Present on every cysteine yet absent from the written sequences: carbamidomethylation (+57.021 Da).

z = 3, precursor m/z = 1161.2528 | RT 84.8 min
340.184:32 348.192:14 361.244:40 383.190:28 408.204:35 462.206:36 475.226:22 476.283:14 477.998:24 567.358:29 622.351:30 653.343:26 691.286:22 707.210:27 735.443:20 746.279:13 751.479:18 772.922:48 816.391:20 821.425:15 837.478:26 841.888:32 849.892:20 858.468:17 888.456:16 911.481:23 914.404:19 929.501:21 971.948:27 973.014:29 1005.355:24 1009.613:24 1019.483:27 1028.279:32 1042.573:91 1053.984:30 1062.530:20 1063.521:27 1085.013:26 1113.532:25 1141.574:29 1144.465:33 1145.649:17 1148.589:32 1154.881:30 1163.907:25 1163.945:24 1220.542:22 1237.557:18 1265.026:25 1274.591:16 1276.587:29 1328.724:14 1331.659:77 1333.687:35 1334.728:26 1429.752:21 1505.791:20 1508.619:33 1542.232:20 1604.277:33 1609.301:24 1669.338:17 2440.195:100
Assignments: 361.24 [y(3)]; 622.35 [y(5)]; 735.44 [y(6)]; 849.89 [y(15)²⁺]; 1062.53 [y(19)²⁺]; 2440.20 [y(22)]; 1333.69 [y(24)²⁺]; 929.50 [b(8)]; 1042.57 [b(9)]; 1429.75 [b(13)]; 1053.98 [y(19)-NH3²⁺]; 911.48 [b(8)-H2O]; 348.19 [internal-SIF]
Match: IEYAPEILLTNTALLQCDDNSDGISIFNLTK - 0.90
Theoretical neutral mass: 3480.7334 Da | Share of listed intensity explained: 26% | Bond coverage: 9 of 30 | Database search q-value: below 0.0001 | Protein: T9SS type B sorting domain-containing protein (Fjoh_4934, A5FA40) | Position in protein: 352-382 | Protein's organism: Flavobacterium johnsoniae | Neutral mass: 3480.737 Da

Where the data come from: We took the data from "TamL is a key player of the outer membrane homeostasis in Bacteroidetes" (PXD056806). The sample was sourced from Flavobacterium johnsoniae. Sample details: medium: CYE medium. Proteins were proteolysed with trypsin. Acquisition instrument: timsTOF Pro.